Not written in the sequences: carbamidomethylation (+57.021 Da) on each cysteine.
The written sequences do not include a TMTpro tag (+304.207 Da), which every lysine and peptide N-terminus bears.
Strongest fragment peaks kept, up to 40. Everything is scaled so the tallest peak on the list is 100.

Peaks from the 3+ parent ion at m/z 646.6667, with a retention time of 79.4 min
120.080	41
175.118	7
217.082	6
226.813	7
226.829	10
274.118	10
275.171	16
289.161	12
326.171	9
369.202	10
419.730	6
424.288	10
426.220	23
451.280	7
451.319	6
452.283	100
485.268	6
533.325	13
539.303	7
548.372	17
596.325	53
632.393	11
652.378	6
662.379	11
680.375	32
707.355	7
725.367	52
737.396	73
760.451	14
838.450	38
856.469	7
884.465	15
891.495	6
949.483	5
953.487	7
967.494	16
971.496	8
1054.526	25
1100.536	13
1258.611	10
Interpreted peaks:
175.12: y1 +R
289.16: y2 +N
426.22: y3 +H
539.30: y4 +I
596.33: y5 +G
725.37: y6 +E
838.45: y7 +L
419.73: y7++
967.49: y8 +E
1054.53: y9 +S
1258.61: y11 +GF
452.28: b1 +F
680.38: b3 +PM
737.40: b4 +G
884.47: b5 +F
971.50: b6 +S
1100.54: b7 +E
707.36: y6-H2O
949.48: y8-H2O
953.49: b6-H2O
424.29: a1
652.38: a3
856.47: a5
217.08: int(SE)
120.08: immonium F
Interpretation: FPMGFSELEGIHNR
Assignment confidence: secure
Modifications: only the fixed ones | Elemental formula: C81[13C]7H133N21[15N]2O24S | Calculated monoisotopic mass: 1936.9790 Da | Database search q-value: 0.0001 | Source protein: Glycine--tRNA ligase (glyQS, Q6MNT9) | Residues: 259-272 | Protein's organism: Bdellovibrio bacteriovorus | Neutral mass: 1936.978 Da | Order not shown by the fragments: P2-M3

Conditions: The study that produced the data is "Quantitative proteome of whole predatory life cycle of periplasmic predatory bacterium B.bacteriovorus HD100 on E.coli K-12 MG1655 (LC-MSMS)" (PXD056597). This one is from Bdellovibrio bacteriovorus HD100. Experimental condition: strain: HD100 and K-12 MG1655; material: cell pellet; genotype: wild type; medium: Ca/HEPES buffer. Cleaved with trypsin. Source instrument: Orbitrap Fusion Lumos.